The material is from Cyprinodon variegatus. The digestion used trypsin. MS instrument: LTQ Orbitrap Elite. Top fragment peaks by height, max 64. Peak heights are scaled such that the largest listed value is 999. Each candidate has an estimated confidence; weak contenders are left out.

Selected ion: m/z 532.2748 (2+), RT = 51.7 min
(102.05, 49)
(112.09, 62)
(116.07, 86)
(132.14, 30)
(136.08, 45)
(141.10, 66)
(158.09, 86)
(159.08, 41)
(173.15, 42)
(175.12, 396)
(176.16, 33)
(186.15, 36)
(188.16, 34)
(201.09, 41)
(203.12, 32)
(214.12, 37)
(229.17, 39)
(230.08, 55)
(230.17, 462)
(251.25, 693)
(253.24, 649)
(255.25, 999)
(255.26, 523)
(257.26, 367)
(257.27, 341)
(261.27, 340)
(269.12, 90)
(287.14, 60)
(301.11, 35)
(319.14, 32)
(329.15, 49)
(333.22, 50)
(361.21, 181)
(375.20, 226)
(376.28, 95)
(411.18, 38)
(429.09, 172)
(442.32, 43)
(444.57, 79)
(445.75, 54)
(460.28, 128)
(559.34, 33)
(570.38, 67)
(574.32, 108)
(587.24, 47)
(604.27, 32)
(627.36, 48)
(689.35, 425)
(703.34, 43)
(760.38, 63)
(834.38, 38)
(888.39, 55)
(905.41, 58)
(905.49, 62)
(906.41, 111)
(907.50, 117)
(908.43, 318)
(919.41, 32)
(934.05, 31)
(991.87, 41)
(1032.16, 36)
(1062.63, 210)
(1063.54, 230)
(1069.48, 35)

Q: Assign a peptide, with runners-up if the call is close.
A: (+229.16)-MVNDAER
Est. probability: 99%
Other possibilities: none

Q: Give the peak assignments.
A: Imm-E (102.05); Imm-R-17 (112.09); y1-17 (158.09); y1 (175.12); intact tag (230.17); y2-17 (287.14); int(NDA) (301.11); int(VND) (329.15); a1 (333.22); b1 (361.21); y3 (375.20); b2 (460.28); b3 (574.32); y5-17 (587.24); y5 (604.27); b4 (689.35); y6 (703.34); b5 (760.38); precursor (1063.54)

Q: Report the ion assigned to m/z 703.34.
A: The annotation at m/z 703.34 is y6, which stands for the last 6 residues (VNDAER), charge 1+.

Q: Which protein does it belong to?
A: Endoplasmic reticulum chaperone BIP (A0A3Q2EDD4), residues 539 to 545.

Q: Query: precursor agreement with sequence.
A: Theoretical m/z 532.2738; mass error +1.8 ppm.

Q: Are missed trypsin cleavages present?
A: Count: 0.